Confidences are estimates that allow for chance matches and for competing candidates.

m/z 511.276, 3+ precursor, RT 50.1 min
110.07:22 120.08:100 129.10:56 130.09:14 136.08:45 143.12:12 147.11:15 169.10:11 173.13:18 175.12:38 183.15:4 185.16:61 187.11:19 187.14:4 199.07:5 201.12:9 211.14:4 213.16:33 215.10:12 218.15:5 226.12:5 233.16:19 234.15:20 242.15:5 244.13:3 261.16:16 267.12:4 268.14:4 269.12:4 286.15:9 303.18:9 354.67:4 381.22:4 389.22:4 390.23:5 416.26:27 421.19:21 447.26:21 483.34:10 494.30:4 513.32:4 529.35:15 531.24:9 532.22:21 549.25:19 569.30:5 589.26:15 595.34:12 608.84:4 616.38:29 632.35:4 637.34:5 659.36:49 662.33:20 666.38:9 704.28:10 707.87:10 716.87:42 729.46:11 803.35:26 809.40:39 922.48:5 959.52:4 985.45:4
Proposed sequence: VDTTRDDISLLQR
Conf.: very high, 99%
Modified residues: none; Monoisotopic mass: 1530.8002 Da; Explained intensity: 29%; Bonds covered: 10 of 12; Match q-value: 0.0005; Organism: Dreissena polymorpha; Measured neutral mass: 1530.806 Da
Marked peaks: 175.12 = y1, 303.18 = y2, 416.26 = y3, 529.35 = y4, 616.38 = y5, 729.46 = y6, 959.52 = y8, 608.84 = y10^2, 659.36 = y11^2, 716.87 = y12^2, 215.10 = b2, 803.35 = b7, 286.15 = y2-NH3, 707.87 = y12-H2O^2, 985.45 = b9-H2O, 187.11 = a2

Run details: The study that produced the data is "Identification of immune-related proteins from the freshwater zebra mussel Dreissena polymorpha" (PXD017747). The sample analysed here came from Dreissena polymorpha. Cleaved with trypsin. Note that the instrument was Q Exactive HF.